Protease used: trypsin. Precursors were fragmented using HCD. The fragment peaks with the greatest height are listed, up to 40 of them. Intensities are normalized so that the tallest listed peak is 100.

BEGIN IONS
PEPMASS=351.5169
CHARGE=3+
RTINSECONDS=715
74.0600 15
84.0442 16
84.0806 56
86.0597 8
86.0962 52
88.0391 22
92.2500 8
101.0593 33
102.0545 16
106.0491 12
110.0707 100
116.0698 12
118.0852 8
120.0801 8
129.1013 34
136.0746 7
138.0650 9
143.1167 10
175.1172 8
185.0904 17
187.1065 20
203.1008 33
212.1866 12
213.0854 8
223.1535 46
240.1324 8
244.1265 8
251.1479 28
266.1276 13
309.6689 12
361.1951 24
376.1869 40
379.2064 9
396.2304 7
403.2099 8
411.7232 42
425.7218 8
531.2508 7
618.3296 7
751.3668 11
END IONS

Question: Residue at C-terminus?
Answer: That is serine (S).

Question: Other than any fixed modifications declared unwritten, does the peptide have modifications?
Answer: The answer is no.

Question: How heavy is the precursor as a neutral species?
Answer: First m/z − 1.00728, then × 3: 1051.529 Da.

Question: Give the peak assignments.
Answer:
immonium H: 110.0707
immonium K-NH3: 84.0806
immonium L/I: 86.0962
a2: 223.1535
b6^2: 376.1869
y2: 203.1008
b2: 251.1479
b3-H2O: 361.1951
y1-H2O: 88.0391
y2-H2O: 185.0904
immonium E: 102.0545
immonium E-H2O: 84.0442
y1: 106.0491
b5-H2O^2: 309.6689
b6: 751.3668
b3: 379.2064
b7^2: 425.7218
b5-H2O: 618.3296

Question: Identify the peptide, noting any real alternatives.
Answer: HIQKEDVPS
Probability correct: 0.99